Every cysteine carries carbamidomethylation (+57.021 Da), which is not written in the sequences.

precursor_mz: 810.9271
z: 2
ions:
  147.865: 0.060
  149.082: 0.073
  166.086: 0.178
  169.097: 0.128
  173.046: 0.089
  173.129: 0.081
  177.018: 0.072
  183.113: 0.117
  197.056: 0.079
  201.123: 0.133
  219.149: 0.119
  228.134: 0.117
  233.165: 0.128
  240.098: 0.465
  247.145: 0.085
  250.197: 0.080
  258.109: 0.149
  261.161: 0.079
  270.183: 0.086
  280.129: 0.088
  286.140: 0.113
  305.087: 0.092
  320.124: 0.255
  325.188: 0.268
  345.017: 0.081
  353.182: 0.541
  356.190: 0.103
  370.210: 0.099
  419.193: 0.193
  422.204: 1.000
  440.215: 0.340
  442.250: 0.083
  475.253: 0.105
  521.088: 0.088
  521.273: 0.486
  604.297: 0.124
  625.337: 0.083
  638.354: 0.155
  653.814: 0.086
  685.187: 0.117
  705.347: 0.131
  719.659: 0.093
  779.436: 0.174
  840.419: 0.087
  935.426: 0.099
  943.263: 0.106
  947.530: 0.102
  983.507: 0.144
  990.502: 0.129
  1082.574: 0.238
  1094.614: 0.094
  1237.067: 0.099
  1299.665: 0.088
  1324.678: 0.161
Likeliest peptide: [Gln->pyro-Glu]-QQISVVTESGTKTLF
Match confidence: 90%
Elemental formula: C72H117N17O25
Calculated monoisotopic mass: 1619.8407 Da
Matched intensity: 51%
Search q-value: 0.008
Stretches of unproven order: Q1-Q2, T7-L14
Assignments: 166.086 (y1), 173.129 (int IS-28), 183.113 (int IS-18), 201.123 (int IS), 240.098 (b2), 261.161 (y2-18), 325.188 (a3), 353.182 (b3), 422.204 (b4-18), 440.215 (b4), 521.273 (b5-18), 638.354 (b6), 983.507 (y9), 1082.574 (y10), 1324.678 (b13-18)

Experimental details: The material is from Caenorhabditis elegans. Proteolysis was carried out with chymotrypsin.